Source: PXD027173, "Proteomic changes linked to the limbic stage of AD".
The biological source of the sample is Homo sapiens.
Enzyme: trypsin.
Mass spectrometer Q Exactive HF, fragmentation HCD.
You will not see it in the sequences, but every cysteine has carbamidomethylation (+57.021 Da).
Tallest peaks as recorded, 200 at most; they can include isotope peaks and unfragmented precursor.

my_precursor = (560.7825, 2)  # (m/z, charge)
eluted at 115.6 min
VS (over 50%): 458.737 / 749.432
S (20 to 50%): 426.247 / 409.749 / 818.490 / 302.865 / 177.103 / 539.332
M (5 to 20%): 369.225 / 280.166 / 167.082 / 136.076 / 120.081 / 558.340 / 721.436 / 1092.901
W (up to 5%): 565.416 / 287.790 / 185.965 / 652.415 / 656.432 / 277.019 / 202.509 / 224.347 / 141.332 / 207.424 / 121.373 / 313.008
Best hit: GFPS[Phospho]ILGPPR
ID confidence: very strong
Modified residues: phosphorylation on S4
Elemental formula: C49H78N13O15P
Calculated mass: 1119.5478 Da
Intensity explained: 62%
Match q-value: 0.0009
Taxon: Homo sapiens
Observed mass: 1119.550 Da
Order not shown by the fragments: G1-F2, P3-S4, P8-R10
Annotation:
- 369.225: y3
- 426.247: y4
- 539.332: y5
- 652.415: y6
- 458.737: y8²⁺
- 721.436: y7-H3PO4
- 818.490: y8-H3PO4
- 409.749: y8-H3PO4²⁺
- 177.103: a2
- 120.081: immonium F